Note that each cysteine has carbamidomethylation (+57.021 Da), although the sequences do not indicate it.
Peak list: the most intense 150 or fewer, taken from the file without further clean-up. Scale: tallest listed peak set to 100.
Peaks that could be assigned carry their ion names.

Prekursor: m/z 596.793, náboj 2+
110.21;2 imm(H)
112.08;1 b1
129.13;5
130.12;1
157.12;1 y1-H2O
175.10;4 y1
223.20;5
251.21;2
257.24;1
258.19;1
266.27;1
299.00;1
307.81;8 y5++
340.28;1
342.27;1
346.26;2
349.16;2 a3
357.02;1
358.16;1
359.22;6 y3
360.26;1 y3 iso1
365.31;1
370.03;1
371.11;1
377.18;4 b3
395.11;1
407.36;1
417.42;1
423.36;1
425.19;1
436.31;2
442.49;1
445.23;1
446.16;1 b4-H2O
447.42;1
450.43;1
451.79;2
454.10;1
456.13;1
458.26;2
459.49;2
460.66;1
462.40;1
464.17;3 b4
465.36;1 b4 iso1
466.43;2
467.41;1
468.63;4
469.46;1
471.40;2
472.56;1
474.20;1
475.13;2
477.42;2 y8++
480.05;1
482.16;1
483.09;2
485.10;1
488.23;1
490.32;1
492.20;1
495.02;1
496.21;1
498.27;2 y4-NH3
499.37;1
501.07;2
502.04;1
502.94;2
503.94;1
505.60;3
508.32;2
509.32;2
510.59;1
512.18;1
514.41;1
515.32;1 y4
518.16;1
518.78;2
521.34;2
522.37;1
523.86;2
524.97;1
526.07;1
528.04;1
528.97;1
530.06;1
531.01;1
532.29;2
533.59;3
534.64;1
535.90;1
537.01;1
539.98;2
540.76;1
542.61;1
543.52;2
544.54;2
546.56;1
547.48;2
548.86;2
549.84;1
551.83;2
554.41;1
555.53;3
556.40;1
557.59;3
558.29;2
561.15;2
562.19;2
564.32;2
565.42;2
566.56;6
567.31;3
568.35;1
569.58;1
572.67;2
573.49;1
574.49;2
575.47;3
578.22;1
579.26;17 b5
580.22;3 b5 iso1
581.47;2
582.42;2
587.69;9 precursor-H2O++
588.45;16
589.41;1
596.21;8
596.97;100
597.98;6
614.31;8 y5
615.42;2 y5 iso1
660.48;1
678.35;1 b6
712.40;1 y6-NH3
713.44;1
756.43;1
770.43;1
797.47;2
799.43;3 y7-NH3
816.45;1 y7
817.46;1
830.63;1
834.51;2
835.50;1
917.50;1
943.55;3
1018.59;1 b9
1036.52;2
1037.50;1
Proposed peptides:
* [-17.0265]-QQHSDVRPSR (0.99)
Molecular formula: C48H77N19O17
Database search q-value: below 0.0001
Protein match: Uncharacterized protein YjbR (yjbR, P0AF51)
Position in protein: 62-71
Order not fixed by the main ion series: P8-S9

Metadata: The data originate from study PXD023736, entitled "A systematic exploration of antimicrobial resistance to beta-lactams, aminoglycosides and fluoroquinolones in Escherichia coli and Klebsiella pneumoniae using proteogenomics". Origin (species): Escherichia coli. Enzymatic digestion was performed using trypsin. Acquired on Orbitrap Fusion Lumos with HCD. Fragment tolerance: 0.5 m/z.